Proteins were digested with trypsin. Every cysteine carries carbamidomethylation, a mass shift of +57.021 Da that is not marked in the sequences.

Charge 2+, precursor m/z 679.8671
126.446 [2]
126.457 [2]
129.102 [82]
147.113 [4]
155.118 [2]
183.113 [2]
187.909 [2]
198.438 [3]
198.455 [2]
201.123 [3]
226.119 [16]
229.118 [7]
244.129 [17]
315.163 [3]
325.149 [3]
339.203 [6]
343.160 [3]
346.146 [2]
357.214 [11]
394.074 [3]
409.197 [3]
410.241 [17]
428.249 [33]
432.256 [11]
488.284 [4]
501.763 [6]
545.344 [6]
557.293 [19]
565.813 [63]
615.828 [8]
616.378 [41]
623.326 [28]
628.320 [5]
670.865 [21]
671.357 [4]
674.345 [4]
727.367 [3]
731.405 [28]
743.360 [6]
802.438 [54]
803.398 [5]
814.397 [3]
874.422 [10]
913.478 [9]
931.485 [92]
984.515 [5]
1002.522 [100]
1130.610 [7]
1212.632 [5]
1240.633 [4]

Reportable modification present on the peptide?
No, there is none to report.

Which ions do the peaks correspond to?
y1 147.113 | y3 432.256 | y4 545.344 | y5 616.378 | y6 731.405 | y7 802.438 | y8 931.485 | y9 1002.522 | y9++ 501.763 | y10 1130.610 | y10++ 565.813 | y11++ 623.326 | b2 229.118 | b3 357.214 | b4 428.249 | b5 557.293 | b6 628.320 | b7 743.360 | b8 814.397 | b11 1212.632 | y1-H2O 129.102 | y8-H2O 913.478 | y9-H2O 984.515 | b3-H2O 339.203 | b4-H2O 410.241 | a2 201.123 | prec-H2O++ 670.865 | prec-NH3++ 671.357 | internal DK 244.129

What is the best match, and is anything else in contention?
LDKAEADAIREK [0.99]